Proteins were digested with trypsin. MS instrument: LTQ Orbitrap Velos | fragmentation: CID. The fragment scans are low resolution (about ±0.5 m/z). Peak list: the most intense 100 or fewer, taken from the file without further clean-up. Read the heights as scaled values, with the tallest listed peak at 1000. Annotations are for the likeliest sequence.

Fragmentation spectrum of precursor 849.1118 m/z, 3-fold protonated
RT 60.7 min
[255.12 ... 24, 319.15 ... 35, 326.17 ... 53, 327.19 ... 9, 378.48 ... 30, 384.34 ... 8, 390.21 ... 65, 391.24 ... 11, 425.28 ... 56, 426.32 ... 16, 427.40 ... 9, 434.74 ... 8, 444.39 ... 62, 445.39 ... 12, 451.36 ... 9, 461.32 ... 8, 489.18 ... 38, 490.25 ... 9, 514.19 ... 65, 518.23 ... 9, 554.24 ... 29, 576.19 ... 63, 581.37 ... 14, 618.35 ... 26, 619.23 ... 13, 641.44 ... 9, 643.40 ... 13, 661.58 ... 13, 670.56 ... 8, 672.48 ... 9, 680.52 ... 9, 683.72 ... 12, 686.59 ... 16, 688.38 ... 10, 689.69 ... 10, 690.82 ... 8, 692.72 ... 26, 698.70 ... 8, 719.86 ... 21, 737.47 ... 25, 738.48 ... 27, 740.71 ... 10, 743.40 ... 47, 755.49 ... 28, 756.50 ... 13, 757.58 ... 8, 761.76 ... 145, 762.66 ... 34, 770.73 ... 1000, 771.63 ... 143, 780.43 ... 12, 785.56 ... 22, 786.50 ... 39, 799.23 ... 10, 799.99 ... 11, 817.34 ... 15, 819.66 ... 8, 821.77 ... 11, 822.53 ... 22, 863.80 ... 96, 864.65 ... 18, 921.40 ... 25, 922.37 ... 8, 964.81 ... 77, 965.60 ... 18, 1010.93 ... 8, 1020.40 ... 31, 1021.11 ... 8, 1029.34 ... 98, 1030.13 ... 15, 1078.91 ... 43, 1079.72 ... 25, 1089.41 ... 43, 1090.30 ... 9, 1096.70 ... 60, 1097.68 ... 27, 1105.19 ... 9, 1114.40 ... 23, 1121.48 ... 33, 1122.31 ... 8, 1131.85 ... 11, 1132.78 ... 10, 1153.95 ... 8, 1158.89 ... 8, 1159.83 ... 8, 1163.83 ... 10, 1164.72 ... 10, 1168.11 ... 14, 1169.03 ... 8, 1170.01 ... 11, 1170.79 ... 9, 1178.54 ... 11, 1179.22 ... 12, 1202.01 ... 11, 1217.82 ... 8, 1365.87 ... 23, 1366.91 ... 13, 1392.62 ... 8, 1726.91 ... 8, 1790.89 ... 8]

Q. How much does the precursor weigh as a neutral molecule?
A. 2544.314 Da. Working: subtract the proton mass 1.00728 from the m/z, then multiply by 3.

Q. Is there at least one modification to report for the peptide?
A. Yes. On the peptide: acetylation on the N-terminus, oxidation on M1 and an iTRAQ 8-plex tag on K11.

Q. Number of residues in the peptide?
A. It has 20 residues.

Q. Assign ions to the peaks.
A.
mz,ion
444.39,y3+ +LRR
755.49,y6+ +PVD
378.48,y6++
770.73,y11++
514.19,y11+++
863.80,y13++ +AD
576.19,y13+++
964.81,y15++ +SD
1029.34,y16++ +E
1078.91,y17++ +V
1114.40,y18++ +A
786.50,y19+++ +E
319.15,b2+ +(+42.01)-M(+15.99)E
390.21,b3+ +A
489.18,b4+ +V
618.35,b5+ +E
737.47,y6-H2O+
738.48,y6-NH3+
761.76,y11-H2O++
391.24,b3+ 13C
445.39,y3+ 13C
490.25,b4+ 13C
619.23,b5+ 13C
756.50,y6+ 13C

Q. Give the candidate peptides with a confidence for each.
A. (+42.01)-M(+15.99)EAVESDADPK(+304.21)AAIPVDLRR 0.99

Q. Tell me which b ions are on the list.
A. b2, b3, b4 and b5.